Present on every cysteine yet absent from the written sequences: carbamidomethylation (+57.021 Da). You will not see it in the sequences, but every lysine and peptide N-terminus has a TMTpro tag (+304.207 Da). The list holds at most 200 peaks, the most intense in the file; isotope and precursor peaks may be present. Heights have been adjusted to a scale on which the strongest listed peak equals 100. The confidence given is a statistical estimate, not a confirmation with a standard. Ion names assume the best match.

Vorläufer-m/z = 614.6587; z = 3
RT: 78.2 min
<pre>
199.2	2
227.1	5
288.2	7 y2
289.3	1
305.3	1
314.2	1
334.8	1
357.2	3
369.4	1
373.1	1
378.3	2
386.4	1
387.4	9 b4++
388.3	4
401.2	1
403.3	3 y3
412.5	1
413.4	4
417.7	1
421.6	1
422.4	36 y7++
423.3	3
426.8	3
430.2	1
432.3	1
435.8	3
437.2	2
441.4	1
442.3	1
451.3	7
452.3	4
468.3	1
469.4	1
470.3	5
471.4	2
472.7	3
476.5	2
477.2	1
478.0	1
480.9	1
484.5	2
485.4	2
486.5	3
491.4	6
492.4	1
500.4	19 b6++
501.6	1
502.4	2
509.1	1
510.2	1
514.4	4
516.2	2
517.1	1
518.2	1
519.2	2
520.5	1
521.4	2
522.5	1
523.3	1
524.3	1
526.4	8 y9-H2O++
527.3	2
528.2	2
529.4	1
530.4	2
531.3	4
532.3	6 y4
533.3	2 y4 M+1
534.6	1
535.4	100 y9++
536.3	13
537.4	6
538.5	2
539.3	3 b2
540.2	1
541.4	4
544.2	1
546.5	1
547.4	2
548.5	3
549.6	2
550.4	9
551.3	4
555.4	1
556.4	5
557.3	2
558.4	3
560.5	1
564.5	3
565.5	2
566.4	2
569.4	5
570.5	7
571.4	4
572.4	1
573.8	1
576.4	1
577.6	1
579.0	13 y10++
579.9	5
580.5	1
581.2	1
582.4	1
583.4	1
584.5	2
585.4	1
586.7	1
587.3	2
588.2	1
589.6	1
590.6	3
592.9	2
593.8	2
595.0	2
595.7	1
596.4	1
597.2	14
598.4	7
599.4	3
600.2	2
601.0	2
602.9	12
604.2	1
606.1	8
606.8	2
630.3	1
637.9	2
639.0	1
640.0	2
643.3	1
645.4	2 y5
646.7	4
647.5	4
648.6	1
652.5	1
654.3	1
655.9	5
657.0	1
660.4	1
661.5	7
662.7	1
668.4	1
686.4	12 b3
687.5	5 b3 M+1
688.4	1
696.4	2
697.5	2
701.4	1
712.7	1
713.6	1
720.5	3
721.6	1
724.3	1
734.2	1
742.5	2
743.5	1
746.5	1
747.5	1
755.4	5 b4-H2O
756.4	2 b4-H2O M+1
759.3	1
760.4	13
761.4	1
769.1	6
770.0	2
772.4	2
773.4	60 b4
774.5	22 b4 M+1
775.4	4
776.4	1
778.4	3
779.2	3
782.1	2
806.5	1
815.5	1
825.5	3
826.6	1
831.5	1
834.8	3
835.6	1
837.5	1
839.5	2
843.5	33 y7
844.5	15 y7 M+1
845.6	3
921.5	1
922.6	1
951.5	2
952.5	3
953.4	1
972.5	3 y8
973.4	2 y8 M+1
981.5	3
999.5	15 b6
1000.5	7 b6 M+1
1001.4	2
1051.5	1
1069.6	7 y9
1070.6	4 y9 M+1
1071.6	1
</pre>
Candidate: FSFSPEPTLEDIR
Probability correct: 0.99
Chemical formula: C78[13C]7H129N17[15N]2O26 | Calculated monoisotopic mass: 1840.9532 Da | Intensity explained: 49% | Cleavages seen: 9 of 12 | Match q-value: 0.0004 | Organism: Homo sapiens | Order not shown by the fragments: F1-S2, P7-T8, I12-R13

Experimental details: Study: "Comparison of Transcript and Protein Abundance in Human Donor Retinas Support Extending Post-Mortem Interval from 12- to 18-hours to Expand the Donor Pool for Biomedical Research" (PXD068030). Organism: Homo sapiens. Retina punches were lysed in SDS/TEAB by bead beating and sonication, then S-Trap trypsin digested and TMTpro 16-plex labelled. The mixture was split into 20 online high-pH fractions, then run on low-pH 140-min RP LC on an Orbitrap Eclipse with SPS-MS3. Experimental condition: material: retina (macular punch inferior to fovea); mixed in multiplex: post-mortem interval 12 h and 18 h, 7 donors; fraction: high pH fraction 23% acetonitrile. The digesting enzyme was trypsin. These are CID spectra acquired on Orbitrap Eclipse. MS2 resolution: low (0.5 m/z tolerance).